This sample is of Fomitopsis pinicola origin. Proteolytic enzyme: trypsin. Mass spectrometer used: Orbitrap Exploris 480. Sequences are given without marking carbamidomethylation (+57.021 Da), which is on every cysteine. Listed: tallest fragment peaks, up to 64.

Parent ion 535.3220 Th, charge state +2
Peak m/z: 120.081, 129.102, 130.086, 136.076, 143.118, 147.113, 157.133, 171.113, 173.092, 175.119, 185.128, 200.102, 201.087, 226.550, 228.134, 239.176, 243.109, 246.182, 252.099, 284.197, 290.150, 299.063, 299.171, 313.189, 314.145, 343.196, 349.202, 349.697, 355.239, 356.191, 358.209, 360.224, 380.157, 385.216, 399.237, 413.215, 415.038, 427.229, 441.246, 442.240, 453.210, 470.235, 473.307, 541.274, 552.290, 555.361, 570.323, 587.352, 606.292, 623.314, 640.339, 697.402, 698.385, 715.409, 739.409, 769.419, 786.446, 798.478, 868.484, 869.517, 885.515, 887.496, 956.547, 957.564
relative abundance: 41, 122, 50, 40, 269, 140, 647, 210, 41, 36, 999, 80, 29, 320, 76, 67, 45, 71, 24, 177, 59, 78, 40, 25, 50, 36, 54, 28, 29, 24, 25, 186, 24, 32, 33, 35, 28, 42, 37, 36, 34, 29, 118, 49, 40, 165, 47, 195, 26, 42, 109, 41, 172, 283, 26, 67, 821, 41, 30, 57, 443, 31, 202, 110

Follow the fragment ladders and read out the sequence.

With a charge of 2+, the precursor at m/z 535.3220 amounts to 1068.629 Da as a neutral molecule.

The y-ion series, read from the C-terminus, with a start of 19.018 (water plus a proton):
y1 147.113: +128.095 = K
y2 246.182: +99.069 = V
y3 360.224: +114.042 = N
y4 473.307: +113.083 = L/I
y5 587.352: +114.045 = N
y6 715.409: +128.057 = Q
y7 786.446: +71.037 = A
y8 885.515: +99.069 = V
y9 956.547: +71.032 = A
Step from the final y ion to the whole peptide (MH+): 113.09 = L/I

b series, N-terminal residue first, counted from a proton (1.007):
b2 185.128: +184.121 = perhaps A + L/I (order unknown)
b3 284.197: +99.069 = V

Peptide: LAVAQNLNVK | calculated mass: 1068.629 Da. The steps do not tell L from I, so the letters chosen there are not shown by the ladders.

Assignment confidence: 0.99
Fragment matches:
- y1-H2O, 129.102
- y1-NH3, 130.086
- int(AV-CO), 143.118
- y1, 147.113
- a2, 157.133
- int(AV), 171.113
- b2, 185.128
- int(AQ), 200.102
- int(NL), 228.134
- int(QN), 243.109
- y2, 246.182
- b3, 284.197
- int(VAQ), 299.171
- int(AQN), 314.145
- y3-NH3, 343.196
- y6-NH3++, 349.697
- int(QNL), 356.191
- y6++, 358.209
- y3, 360.224
- y7-NH3++, 385.216
- int(VAQN), 413.215
- int(AQNL), 427.229
- int(NLNV), 441.246
- int(QNLN), 470.235
- y4, 473.307
- y5-NH3, 570.323
- y5, 587.352
- y6-NH3, 698.385
- y6, 715.409
- y7-NH3, 769.419
- y7, 786.446
- y8-NH3, 868.484
- y8, 885.515
- y9, 956.547